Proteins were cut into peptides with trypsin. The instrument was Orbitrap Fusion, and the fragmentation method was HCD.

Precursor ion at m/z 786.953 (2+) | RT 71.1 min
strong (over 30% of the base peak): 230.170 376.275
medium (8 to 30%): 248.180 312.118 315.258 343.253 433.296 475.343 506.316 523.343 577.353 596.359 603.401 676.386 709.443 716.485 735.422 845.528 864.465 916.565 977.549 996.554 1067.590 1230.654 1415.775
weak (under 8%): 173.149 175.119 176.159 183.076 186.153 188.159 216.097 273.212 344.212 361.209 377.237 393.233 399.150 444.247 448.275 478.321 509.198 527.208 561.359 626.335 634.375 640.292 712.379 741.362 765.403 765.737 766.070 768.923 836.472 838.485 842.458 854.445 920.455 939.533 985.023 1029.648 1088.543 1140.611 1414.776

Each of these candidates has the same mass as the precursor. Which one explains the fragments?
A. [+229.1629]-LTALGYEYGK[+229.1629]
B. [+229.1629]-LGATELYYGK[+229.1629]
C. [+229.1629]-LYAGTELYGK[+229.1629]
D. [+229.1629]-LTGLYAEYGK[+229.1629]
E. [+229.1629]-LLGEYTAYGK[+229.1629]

Answer: C ([+229.1629]-LYAGTELYGK[+229.1629]). b and y ions matched: 7 for A, 7 for B, 17 for C, 7 for D and 7 for E.

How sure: secure, 99%
Peaks accounted for:
mz,ion
230.170,intact tag
315.258,a1+
343.253,b1+
376.275,y1+
433.296,y2+
478.321,a2+
506.316,b2+
577.353,b3+
596.359,y3+
634.375,b4+
709.443,y4+
735.422,b5+
836.472,a6+
838.485,y5+
864.465,b6+
939.533,y6+
977.549,b7+
996.554,y7+
1067.590,y8+
1140.611,b8+
1230.654,y9+